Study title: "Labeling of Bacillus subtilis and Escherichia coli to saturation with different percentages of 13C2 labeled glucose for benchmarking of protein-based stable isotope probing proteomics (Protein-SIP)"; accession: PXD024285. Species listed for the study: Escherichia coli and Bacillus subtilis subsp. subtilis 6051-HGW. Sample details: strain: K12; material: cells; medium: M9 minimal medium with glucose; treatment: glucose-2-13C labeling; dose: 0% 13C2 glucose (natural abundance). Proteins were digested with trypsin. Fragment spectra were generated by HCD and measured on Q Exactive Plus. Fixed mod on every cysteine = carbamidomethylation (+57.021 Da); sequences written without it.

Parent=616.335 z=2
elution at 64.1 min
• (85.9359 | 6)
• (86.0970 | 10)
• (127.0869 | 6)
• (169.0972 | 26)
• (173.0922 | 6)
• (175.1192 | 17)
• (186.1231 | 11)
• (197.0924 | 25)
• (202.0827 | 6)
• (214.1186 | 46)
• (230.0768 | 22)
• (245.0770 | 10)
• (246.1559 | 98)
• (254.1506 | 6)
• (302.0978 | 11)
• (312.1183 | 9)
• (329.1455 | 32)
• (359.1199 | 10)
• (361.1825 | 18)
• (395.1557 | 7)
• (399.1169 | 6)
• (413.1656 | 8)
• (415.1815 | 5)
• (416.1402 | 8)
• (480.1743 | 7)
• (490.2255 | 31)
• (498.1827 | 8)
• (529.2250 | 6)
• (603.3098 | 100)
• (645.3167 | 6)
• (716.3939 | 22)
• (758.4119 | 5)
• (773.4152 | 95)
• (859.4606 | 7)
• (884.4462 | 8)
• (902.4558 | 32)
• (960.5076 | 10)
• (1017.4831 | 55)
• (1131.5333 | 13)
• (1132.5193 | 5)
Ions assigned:
m/z 175.12: y1 +R
m/z 758.41: y7
m/z 859.46: y8 +T
m/z 960.51: y9 +T
m/z 173.09: b2 +AT
m/z 254.15: b3-H2O
m/z 86.10: imm L/I
Candidate sequences:
1. ATVTTDNVAALR	0.90
Calculated monoisotopic mass: 1230.6568 Da
Backbone bonds with an ion: 5 of 11
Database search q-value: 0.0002
Source protein: TraT complement resistance protein (traT, P13979)
Location: 179-190
Protein's organism: Escherichia coli
Another precursor seems to contribute: VNDEGIIEDAR, 2+, precursor 615.80. Ions: b2 214.12, y2 246.16, b3 329.15, y3 361.18, y4 490.23, y5 603.31, y6 716.39, y7 773.42, y8 902.46, y9 1017.48